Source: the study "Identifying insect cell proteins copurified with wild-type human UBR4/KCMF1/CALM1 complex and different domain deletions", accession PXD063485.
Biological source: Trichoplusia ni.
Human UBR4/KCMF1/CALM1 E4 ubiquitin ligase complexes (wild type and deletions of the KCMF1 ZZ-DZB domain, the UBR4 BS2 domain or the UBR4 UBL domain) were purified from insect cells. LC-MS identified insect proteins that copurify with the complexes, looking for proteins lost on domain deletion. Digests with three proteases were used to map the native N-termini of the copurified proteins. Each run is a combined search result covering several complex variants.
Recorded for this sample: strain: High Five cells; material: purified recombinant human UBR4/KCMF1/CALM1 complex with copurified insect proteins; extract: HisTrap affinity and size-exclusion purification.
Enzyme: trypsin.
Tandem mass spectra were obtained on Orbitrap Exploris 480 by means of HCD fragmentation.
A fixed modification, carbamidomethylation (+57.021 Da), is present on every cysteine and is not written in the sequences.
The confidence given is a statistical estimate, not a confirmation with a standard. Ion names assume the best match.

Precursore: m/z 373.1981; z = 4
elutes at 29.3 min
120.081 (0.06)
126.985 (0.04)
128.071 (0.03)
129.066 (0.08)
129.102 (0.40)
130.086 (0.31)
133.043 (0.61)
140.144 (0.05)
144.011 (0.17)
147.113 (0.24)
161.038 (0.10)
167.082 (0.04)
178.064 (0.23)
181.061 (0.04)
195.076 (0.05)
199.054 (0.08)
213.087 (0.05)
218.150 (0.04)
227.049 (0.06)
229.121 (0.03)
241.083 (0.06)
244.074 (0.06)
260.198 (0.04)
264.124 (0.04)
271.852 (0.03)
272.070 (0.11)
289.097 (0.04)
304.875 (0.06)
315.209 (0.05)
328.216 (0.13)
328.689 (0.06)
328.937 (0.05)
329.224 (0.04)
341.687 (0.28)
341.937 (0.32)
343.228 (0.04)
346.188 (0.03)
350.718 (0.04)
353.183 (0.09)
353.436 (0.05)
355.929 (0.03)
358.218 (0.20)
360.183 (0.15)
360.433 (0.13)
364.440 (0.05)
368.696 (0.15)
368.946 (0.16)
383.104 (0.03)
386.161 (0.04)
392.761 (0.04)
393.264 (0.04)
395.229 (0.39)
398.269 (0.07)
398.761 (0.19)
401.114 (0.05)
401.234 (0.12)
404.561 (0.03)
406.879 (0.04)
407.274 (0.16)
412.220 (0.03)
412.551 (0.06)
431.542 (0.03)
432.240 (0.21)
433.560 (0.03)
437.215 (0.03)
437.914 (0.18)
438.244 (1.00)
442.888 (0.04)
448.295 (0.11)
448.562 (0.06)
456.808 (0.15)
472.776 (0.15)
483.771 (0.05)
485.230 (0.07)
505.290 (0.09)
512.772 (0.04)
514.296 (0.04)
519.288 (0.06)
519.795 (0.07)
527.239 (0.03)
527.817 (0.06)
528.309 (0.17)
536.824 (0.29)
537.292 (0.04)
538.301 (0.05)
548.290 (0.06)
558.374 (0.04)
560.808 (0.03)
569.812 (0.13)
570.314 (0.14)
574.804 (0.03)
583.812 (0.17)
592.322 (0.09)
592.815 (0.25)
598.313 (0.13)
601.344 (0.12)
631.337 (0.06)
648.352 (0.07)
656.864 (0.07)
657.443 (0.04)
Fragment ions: 147.113 (y1 +K); 218.150 (y2 +A); 558.374 (y5 +IRA); 657.443 (y6 +V); 329.224 (y6 2+); 407.274 (y7 2+ +R); 271.852 (y7 3+); 456.808 (y8 2+ +V); 304.875 (y8 3+); 536.824 (y9 2+ +C); 358.218 (y9 3+); 601.344 (y10 2+ +E); 401.234 (y10 3+); 289.097 (b2 +CQ); 448.562 (b11 3+); 129.102 (y1-H2O); 130.086 (y1-NH3); 398.761 (y7-NH3 2+); 448.295 (y8-NH3 2+); 528.309 (y9-NH3 2+); 656.864 (y11-NH3 2+); 272.070 (b2-NH3); 401.114 (b3-NH3); 133.043 (a1); 368.696 (precursor-H2O 4+); 368.946 (precursor-NH3 4+)
Call: CQECVRVIRAAK
Confidence: secure, 99%
Close rivals: none in contention
Modifications: only the fixed ones
Share of listed intensity explained: 36%
Bond coverage: 8 of 11
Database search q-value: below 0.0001
From protein: Ankyrin repeat domain-containing protein 17 isoform X1 (LOC113496677, A0A7E5VUF2)
Organism: Trichoplusia ni
Neutral mass: 1488.763 Da